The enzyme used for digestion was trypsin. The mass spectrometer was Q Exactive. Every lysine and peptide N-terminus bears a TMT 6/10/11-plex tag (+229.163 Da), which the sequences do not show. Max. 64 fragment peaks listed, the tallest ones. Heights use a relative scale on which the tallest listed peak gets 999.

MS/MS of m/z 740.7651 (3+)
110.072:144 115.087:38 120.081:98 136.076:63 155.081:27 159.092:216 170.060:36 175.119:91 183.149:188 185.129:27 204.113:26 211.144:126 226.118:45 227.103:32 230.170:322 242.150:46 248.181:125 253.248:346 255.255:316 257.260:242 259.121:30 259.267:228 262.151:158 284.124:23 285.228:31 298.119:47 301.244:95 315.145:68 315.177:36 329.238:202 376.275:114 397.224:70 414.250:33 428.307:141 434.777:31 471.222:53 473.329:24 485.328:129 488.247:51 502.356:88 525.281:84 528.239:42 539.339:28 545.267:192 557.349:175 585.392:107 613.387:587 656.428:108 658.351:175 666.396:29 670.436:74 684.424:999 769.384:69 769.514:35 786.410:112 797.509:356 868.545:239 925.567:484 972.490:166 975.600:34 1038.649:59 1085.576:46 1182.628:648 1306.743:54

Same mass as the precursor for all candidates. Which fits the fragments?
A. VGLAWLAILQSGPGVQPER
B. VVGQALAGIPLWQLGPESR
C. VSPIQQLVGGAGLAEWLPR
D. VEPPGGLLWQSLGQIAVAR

B fits best. How many b and y ions match? 2 for A, 18 for B, 2 for C and 3 for D.

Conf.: 0.99
Peaks accounted for: 175.119 = y1 | 262.151 = y2 | 488.247 = y4 | 545.267 = y5 | 658.351 = y6 | 786.410 = y7 | 972.490 = y8 | 1085.576 = y9 | 1182.628 = y10 | 329.238 = b1 | 428.307 = b2 | 485.328 = b3 | 613.387 = b4 | 684.424 = b5 | 797.509 = b6 | 868.545 = b7 | 925.567 = b8 | 1038.649 = b9 | 471.222 = y4-NH3 | 528.239 = y5-NH3 | 769.384 = y7-NH3 | 301.244 = a1 | 585.392 = a4 | 656.428 = a5 | 769.514 = a6 | 155.081 = internal-GP | 183.149 = internal-IP-CO | 185.129 = internal-AL | 211.144 = internal-IP | 227.103 = internal-PE | 242.150 = internal-QL | 284.124 = internal-GPE | 315.145 = internal-WQ | 397.224 = internal-PLW | 525.281 = internal-PLWQ | 159.092 = W immonium | 230.170 = intact tag